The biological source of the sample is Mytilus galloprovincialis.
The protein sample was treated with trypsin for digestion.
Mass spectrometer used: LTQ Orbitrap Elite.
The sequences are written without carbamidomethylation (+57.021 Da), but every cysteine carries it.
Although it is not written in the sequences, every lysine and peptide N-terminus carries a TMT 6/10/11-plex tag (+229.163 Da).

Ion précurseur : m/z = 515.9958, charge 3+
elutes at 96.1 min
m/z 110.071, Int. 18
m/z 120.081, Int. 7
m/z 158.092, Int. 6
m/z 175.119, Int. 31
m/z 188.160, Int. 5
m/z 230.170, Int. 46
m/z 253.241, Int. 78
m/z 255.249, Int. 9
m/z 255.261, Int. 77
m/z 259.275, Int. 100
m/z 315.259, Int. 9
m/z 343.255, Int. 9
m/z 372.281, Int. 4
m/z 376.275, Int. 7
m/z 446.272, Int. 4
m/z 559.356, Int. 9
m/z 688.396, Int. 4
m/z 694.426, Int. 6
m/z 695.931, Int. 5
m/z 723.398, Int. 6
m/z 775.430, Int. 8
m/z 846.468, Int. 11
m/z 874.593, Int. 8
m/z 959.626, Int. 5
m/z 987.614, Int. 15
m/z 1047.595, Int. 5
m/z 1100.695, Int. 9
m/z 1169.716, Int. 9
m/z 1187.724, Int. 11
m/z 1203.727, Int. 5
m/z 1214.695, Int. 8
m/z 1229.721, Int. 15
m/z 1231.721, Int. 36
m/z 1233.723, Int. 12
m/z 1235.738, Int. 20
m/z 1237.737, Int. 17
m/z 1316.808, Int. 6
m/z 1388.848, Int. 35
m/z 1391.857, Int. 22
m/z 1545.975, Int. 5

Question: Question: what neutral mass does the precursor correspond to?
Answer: 1544.966 Da, the result of (m/z minus 1.00728) times 3.

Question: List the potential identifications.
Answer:
#1 LKASELSLAR (prob. 99%)

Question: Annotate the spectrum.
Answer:
- y1-NH3, 158.092
- y1, 175.119
- whole tag, 230.170
- a1, 315.259
- b1, 343.255
- y4, 446.272
- y5, 559.356
- y6, 688.396
- y7, 775.430
- y8, 846.468
- a5, 959.626
- b5, 987.614
- b6, 1100.695
- b7-H2O, 1169.716
- b7, 1187.724
- y9, 1203.727
- parent, 1545.975

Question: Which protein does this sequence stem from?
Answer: Tektin (MGAL_10B037938, A0A8B6HQ37), residues 432 to 441.

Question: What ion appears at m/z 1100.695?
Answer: The ion at m/z 1100.695 is b6, corresponding to the first 6 residues (LKASEL), charge 1+.